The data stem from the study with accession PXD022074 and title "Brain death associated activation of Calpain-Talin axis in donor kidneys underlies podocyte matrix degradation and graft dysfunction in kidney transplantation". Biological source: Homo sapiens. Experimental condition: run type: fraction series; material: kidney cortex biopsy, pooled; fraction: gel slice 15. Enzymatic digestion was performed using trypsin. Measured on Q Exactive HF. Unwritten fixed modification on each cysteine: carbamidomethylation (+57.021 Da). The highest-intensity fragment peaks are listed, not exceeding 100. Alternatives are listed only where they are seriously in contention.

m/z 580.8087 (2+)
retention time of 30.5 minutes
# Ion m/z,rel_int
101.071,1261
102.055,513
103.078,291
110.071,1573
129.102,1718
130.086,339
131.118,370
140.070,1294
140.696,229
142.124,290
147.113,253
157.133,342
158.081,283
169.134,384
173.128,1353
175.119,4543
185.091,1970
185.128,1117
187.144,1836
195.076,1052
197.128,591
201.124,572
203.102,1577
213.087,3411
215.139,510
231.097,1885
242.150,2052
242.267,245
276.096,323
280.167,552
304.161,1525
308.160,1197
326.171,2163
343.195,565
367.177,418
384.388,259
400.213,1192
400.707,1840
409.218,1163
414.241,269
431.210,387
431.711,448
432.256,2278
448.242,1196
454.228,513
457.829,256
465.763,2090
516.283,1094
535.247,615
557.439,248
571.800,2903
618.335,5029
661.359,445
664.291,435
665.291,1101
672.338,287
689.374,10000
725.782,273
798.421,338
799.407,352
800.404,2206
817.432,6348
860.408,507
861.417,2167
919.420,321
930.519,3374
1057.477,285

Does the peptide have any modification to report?
None to report.

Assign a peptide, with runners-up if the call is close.
#1 ETLQAWKER: 99%

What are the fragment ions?
Imm-Q at 101.071 | a1 at 102.055 | y1 at 175.119 | TL-28 internal at 187.144 | TL-18 internal at 197.128 | a2 at 203.102 | b2-18 at 213.087 | TL internal at 215.139 | b2 at 231.097 | LQ internal at 242.150 | y2 at 304.161 | b3-18 at 326.171 | TLQ internal at 343.195 | y6-18^2 at 400.213 | y6-17^2 at 400.707 | y6^2 at 409.218 | y3-18 at 414.241 | y3 at 432.256 | b4-18 at 454.228 | y7^2 at 465.763 | y8^2 at 516.283 | prec-18^2 at 571.800 | y4 at 618.335 | y5-17 at 672.338 | y5 at 689.374 | y6-17 at 800.404 | y6 at 817.432 | y7 at 930.519

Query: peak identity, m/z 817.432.
At m/z 817.432 the ion is y6, which denotes the last 6 residues (QAWKER), charge 1+.